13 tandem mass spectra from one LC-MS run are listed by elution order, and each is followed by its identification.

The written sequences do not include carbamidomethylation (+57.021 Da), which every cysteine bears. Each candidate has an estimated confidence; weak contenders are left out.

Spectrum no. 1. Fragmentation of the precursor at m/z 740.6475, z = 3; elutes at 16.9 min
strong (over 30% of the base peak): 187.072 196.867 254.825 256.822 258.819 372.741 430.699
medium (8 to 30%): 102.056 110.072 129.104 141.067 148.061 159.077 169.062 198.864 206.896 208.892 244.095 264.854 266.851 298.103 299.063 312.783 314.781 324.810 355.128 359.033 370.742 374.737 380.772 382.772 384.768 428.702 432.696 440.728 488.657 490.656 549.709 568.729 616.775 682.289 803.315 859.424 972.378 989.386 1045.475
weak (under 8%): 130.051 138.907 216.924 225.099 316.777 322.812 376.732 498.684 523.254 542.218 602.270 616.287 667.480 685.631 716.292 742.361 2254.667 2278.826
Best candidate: KKTEGEGEGEGEGESSSHQEE
Assignment confidence: 90%
Mods: none
Elemental formula: C86H134N26O43
Precursor neutral mass: 2218.921 Da
Fragment ions: {"immonium E": 102.056, "y7": 803.315, "y9": 989.386, "b2^2": 129.104, "immonium H": 110.072, "y1": 148.061, "b10": 1045.475, "y9-17": 972.378, "b8": 859.424, "y1-18": 130.051, "b12^2": 616.287, "y4": 542.218, "y6": 716.292, "b10^2": 523.254}

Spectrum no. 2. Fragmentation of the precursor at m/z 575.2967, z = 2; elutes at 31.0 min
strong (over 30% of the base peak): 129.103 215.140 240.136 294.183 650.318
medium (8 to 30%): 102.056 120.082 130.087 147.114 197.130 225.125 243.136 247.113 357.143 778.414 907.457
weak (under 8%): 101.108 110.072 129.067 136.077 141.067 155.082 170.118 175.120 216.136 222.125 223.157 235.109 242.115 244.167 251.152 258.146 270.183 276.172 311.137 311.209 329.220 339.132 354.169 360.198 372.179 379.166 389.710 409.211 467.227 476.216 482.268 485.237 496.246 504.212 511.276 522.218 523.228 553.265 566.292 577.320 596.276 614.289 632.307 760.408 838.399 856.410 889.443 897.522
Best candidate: ELEKPGSDFK
Assignment confidence: 99%
Mods: none
Elemental formula: C51H80N12O18
Precursor neutral mass: 1148.579 Da
Fragment ions: {"y1-18": 129.103, "y6": 650.318, "a2": 215.140, "y2": 294.183, "int(EK-18)": 240.136, "y1": 147.114, "int(PGSD)": 357.143, "immonium F": 120.082, "y1-17": 130.087, "b2": 243.136, "a1": 102.056, "y8": 907.457, "y7": 778.414, "b2-18": 225.125, "y6-18": 632.307, "precursor-18^2": 566.292, "int(PGSDF)": 504.212, "b8-18": 838.399, "b8": 856.410, "y2-18": 276.172, "int(EK)": 258.146, "y5": 553.265, "int(PGS)": 242.115, "y8-18": 889.443, "int(PG)": 155.082, "b3": 372.179, "y3": 409.211, "immonium K": 101.108, "b3-18": 354.169, "y7^2": 389.710, "y7-18": 760.408, "y4": 496.246, "b4-18": 482.268}

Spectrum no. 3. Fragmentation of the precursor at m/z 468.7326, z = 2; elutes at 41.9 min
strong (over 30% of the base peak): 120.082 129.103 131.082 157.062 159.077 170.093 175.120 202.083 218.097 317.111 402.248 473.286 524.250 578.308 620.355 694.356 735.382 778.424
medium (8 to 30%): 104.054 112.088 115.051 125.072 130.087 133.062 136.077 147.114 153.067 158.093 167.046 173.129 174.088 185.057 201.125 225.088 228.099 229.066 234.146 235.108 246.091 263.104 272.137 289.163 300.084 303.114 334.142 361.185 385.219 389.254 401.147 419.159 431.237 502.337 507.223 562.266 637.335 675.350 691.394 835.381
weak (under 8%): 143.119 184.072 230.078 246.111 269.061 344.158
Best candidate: SNDFALNR
Assignment confidence: 99%
Mods: none
Elemental formula: C39H61N13O14
Precursor neutral mass: 935.451 Da
Fragment ions: {"y4": 473.286, "y1": 175.120, "y5": 620.355, "immonium F": 120.082, "y6": 735.382, "b2": 202.083, "y3": 402.248, "b3": 317.111, "b2-17": 185.057, "b3-17": 300.084, "y2": 289.163, "y2-17": 272.137, "y1-17": 158.093, "a2": 174.088, "y3-17": 385.219, "int(DFA)": 334.142, "immonium R-17": 112.088, "b2-18": 184.072}
Probable second peptide in the scan: SASLFQQR/2 at m/z 468.75, with b2 159.077, b3 246.111, y3 431.237, y4 578.308, y5 691.394, y6 778.424

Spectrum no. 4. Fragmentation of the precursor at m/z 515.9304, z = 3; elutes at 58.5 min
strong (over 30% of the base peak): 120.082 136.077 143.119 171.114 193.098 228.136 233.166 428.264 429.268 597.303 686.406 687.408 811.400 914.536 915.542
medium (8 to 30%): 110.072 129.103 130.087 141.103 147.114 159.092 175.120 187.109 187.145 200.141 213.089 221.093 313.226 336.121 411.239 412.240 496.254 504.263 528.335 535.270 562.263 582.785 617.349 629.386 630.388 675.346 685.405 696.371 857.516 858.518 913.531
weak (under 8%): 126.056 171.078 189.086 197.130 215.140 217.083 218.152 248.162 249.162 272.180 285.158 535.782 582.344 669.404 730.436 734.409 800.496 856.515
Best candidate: FIESPDFQHQVAK
Assignment confidence: 90%
Mods: none
Elemental formula: C71H104N18O21
Precursor neutral mass: 1544.769 Da
Fragment ions: {"immonium F": 120.082, "a2": 233.166, "y1": 147.114, "y2-18": 200.141, "y1-18": 129.103, "immonium H": 110.072, "y1-17": 130.087, "y9^2": 535.270, "y2": 218.152, "y5": 582.344}

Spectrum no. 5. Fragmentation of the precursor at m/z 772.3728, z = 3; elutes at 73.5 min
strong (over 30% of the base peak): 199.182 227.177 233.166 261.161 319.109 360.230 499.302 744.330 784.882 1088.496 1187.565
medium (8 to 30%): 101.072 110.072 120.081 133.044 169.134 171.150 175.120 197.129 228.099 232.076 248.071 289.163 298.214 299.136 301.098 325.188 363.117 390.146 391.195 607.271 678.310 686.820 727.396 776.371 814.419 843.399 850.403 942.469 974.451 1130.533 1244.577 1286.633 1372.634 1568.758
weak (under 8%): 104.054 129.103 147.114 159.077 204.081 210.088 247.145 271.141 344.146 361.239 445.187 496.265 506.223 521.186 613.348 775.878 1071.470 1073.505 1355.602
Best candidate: LIASCAMPVQNGMVVHTDSER
Assignment confidence: 99%
Mods: only the fixed ones
Elemental formula: C95H159N29O32S3
Precursor neutral mass: 2314.097 Da
Fragment ions: {"a2": 199.182, "b2": 227.177, "y14^2": 784.882, "y6": 744.330, "int(ASC)": 319.109, "y7": 843.399, "y14": 1568.758, "y1": 175.120, "y3": 391.195, "int(PV-28)": 169.134, "int(PVQ)": 325.188, "y11": 1244.577, "int(ASCA)": 390.146, "y5": 607.271, "y8": 942.469, "y12-17^2": 678.310, "y10": 1130.533, "int(CA)": 232.076, "int(ASC-18)": 301.098, "y14-17^2": 776.371, "b3": 298.214, "int(PV)": 197.129, "immonium C(cam)": 133.044, "y12": 1372.634, "y15^2": 850.403, "immonium Q": 101.072, "y12^2": 686.820, "immonium H": 110.072, "int(CAM)": 363.117, "int(SC)": 248.071, "y4": 506.223, "immonium M": 104.054, "int(AS)": 159.077, "y9": 1073.505, "y12-17": 1355.602, "int(CA-28)": 204.081, "y14-18^2": 775.878}

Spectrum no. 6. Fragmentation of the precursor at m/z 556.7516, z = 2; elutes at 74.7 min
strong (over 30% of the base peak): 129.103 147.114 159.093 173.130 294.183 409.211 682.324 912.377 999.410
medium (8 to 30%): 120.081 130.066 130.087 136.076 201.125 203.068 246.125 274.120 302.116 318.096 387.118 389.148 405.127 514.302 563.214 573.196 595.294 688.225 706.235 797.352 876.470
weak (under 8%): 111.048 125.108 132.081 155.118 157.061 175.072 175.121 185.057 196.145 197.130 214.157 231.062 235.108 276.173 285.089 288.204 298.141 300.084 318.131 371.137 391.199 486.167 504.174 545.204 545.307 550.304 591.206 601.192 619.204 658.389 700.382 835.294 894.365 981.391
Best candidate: ISDDSWDFK
Assignment confidence: 99%
Mods: none
Elemental formula: C50H69N11O18
Precursor neutral mass: 1111.489 Da
Fragment ions: {"y8": 999.410, "y2": 294.183, "a2": 173.130, "y3": 409.211, "immonium W": 159.093, "y1-18": 129.103, "y1": 147.114, "y7": 912.377, "y5": 682.324, "b2": 201.125, "int(SDD)": 318.096, "int(DSW)": 389.148, "y4": 595.294, "immonium F": 120.081, "y6": 797.352, "int(SD)": 203.068, "y1-17": 130.087, "int(SDDS)": 405.127, "int(WD)": 302.116, "int(SW-28)": 246.125, "int(SW)": 274.120, "int(DDSW)": 504.174, "int(DD)": 231.062, "y2-18": 276.173, "int(DSW-18)": 371.137, "y7-18": 894.365, "y3-18": 391.199, "int(SD-28)": 175.072, "int(SDD-18)": 300.084, "b3-18": 298.141, "int(SD-18)": 185.057}

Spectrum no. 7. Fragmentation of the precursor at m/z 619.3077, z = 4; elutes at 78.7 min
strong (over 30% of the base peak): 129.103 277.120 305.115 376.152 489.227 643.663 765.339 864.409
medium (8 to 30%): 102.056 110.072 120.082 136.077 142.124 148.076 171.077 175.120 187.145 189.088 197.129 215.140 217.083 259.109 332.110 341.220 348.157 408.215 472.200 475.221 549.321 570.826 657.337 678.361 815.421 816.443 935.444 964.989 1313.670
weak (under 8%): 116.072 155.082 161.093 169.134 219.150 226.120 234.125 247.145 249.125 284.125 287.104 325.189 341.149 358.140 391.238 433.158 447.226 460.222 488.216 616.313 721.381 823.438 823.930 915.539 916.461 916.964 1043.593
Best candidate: ITSEDPGEGFKPSGGSLHELNFR
Assignment confidence: 90%
Mods: none
Elemental formula: C108H164N30O37
Precursor neutral mass: 2473.202 Da
Fragment ions: {"b16-17^2": 765.339, "y18^3": 643.663, "y12": 1313.670, "a2": 187.145, "y18^2": 964.989, "y12^2": 657.337, "y5": 678.361, "immonium H": 110.072, "b2": 215.140, "immonium F": 120.082, "y6^2": 408.215, "y6": 815.421, "y1": 175.120, "int(SED)": 332.110, "y4": 549.321, "immonium E": 102.056, "b2-18": 197.129, "int(PGE)": 284.125, "y13^2": 721.381, "y17^2 13C": 916.964, "int(PGEGFK)": 616.313, "y15^2": 823.438, "int(PGEG)": 341.149, "int(PGEGF)": 488.216, "y17^2": 916.461, "int(TSED)": 433.158}

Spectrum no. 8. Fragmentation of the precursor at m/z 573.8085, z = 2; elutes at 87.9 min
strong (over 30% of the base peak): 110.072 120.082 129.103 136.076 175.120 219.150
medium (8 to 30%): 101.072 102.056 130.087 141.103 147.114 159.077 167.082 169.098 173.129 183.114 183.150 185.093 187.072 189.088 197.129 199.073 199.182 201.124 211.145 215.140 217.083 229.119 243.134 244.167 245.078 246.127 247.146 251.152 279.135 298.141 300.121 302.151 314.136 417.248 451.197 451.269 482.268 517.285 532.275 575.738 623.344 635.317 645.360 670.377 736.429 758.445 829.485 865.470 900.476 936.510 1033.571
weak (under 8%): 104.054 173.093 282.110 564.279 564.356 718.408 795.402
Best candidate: DTTALLDIER
Assignment confidence: 90%
Mods: none
Elemental formula: C48H83N13O19
Precursor neutral mass: 1145.602 Da
Fragment ions: {"y1": 175.120, "y5": 645.360, "immonium E": 102.056, "b2": 217.083, "y6": 758.445, "b3-18": 300.121, "y7": 829.485, "a2": 189.088, "y4": 532.275, "b2-18": 199.073, "y3": 417.248}
Probable second peptide in the scan: IPAELAYLEK/2 at m/z 573.83, with y1 147.114, b2 211.145, y5 623.344, y6 736.429, y7 865.470, y8 936.510

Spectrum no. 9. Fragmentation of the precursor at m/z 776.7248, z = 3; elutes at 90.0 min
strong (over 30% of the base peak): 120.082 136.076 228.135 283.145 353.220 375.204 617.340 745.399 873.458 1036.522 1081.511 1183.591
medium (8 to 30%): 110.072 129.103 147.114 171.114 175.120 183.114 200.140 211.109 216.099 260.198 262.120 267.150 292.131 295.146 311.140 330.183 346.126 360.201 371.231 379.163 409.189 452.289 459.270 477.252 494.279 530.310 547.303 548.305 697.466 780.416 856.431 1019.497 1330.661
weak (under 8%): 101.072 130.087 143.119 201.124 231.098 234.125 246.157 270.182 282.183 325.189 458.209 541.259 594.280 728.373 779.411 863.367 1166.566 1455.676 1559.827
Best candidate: FYTEDIPDEQHQQPVQLLK
Assignment confidence: 90%
Mods: none
Elemental formula: C105H158N26O34
Precursor neutral mass: 2327.153 Da
Fragment ions: {"immonium F": 120.082, "immonium Y": 136.076, "a2": 283.145, "y13^2": 780.416, "int(TED)": 346.126, "b2": 311.140, "y1": 147.114, "y1-18": 129.103, "y6": 697.466, "y2": 260.198, "immonium H": 110.072, "immonium Q": 101.072, "y1-17": 130.087, "y13": 1559.827, "int(QPV)": 325.189}

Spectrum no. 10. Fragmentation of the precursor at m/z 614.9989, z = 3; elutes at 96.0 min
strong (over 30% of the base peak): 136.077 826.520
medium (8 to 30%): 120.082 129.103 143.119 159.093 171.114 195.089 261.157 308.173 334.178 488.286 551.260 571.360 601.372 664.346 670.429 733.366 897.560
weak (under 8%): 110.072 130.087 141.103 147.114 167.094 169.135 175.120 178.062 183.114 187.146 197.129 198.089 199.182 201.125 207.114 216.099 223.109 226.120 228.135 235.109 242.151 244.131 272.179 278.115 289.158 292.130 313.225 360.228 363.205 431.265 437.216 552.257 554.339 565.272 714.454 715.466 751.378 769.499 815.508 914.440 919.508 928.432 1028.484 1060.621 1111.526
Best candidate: GHLENISYNTLIGAVNK
Assignment confidence: 99%
Mods: none
Elemental formula: C81H131N23O26
Precursor neutral mass: 1841.975 Da
Fragment ions: {"immonium Y": 136.077, "y6": 601.372, "y5": 488.286, "y2": 261.157, "y1-18": 129.103, "b2": 195.089, "b5": 551.260, "b6": 664.346, "b3": 308.173, "b7-18": 733.366, "y1": 147.114, "int(NI)": 228.135, "b7": 751.378, "immonium H": 110.072, "y7": 714.454, "int(IGA)": 242.151, "y3": 360.228, "y2-17": 244.131, "int(NT)": 216.099, "y1-17": 130.087, "int(YN)": 278.115, "b4": 437.216, "y8": 815.508, "y4": 431.265, "b10^2": 565.272, "int(NT-18)": 198.089, "b8": 914.440, "a2": 167.094, "int(IS-18)": 183.114, "b9": 1028.484, "int(IS)": 201.125, "b10-18": 1111.526}
Probable second peptide in the scan: GIYAGVVPVSLR/2 at m/z 615.87, with b2 171.114, y1 175.120, b3 334.178, y5 571.360, y6 670.429, y7 769.499, y8 826.520, y9 897.560, y10 1060.621

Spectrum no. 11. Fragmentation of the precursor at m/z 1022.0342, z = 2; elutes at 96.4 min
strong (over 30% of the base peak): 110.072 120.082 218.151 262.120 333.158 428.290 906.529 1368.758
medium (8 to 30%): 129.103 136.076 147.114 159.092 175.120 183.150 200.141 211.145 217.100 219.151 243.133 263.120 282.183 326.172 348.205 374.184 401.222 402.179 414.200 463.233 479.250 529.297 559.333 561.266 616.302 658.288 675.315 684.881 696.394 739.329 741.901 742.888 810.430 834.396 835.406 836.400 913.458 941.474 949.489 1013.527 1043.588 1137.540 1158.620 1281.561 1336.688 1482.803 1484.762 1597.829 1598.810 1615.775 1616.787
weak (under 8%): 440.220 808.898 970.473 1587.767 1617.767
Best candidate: FNALDNPIDHPLHMPIAK
Assignment confidence: 99%
Mods: none
Elemental formula: C93H143N25O25S
Precursor neutral mass: 2042.054 Da
Fragment ions: {"y4": 428.290, "b3": 333.158, "b2": 262.120, "immonium F": 120.082, "y2": 218.151, "y8": 906.529, "immonium H": 110.072, "y12": 1368.758, "y1-18": 129.103, "y9": 1043.588, "int(PI-28)": 183.150, "int(PIA)": 282.183, "y5": 559.333, "int(PI)": 211.145, "b10": 1137.540, "y13^2": 741.901, "b14 13C": 1616.787, "y1": 147.114, "y10": 1158.620, "y6": 696.394, "int(HPL)": 348.205, "precursor-17^2": 1013.527, "y14": 1597.829, "b14": 1615.775, "b6-17": 658.288, "b5": 561.266, "int(PID)": 326.172, "b6": 675.315, "int(PIDH)": 463.233, "b16^2": 913.458, "y2-18": 200.141, "y12^2": 684.881, "int(PLHM)": 479.250, "int(NALD)": 414.200, "y13": 1482.803, "int(LDNP)": 440.220}

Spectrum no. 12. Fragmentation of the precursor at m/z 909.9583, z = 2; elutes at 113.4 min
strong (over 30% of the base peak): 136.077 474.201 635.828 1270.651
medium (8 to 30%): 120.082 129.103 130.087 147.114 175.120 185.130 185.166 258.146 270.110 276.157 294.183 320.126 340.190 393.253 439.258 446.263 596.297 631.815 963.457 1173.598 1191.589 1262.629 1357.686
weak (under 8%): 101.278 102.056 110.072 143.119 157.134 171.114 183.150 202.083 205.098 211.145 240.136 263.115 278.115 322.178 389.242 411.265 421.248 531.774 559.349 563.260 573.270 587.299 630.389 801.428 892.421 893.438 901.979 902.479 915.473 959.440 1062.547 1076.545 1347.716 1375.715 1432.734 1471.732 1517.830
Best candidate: IAYNSPPLASELSWDR
Assignment confidence: 99%
Mods: none
Elemental formula: C82H123N21O26
Precursor neutral mass: 1817.902 Da
Fragment ions: {"immonium Y": 136.077, "y11^2": 635.828, "y11": 1270.651, "y10": 1173.598, "b2": 185.130, "y1": 175.120, "y12": 1357.686, "y8": 963.457, "y7": 892.421, "a2": 157.134, "y10^2": 587.299, "immonium E": 102.056, "y13": 1471.732, "y4": 563.260, "y9": 1076.545}

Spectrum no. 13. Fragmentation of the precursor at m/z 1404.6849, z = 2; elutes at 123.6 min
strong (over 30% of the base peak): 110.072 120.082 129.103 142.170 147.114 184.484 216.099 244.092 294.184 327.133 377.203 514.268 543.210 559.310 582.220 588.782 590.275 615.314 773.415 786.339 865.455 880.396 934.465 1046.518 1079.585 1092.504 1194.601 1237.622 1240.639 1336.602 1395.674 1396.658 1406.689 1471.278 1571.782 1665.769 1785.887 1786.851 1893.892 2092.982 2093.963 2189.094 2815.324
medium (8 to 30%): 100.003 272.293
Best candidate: QDTQSGVSLNLNNENDLTHLTGYFK
Assignment confidence: 90%
Mods: none
Elemental formula: C120H186N34O44
Precursor neutral mass: 2807.355 Da
Fragment ions: {"y5": 615.314, "y7": 865.455, "y14": 1665.769, "y1": 147.114, "precursor-18^2": 1395.674, "immonium F": 120.082, "b8-17": 786.339, "immonium H": 110.072, "y1-18": 129.103, "y9": 1079.585, "y2": 294.184, "y4": 514.268, "y10": 1194.601, "b5-17": 543.210, "a2": 216.099, "b3-18": 327.133, "b2": 244.092}

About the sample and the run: The sample under study is from Candida albicans. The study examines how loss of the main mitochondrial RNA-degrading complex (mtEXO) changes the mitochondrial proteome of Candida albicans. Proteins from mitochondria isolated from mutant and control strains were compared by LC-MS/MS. Recorded for this sample: material: isolated mitochondria; extract: FASP trypsin digest. Proteins were proteolysed with trypsin. Fragment spectra were generated by HCD and measured on LTQ Orbitrap Elite.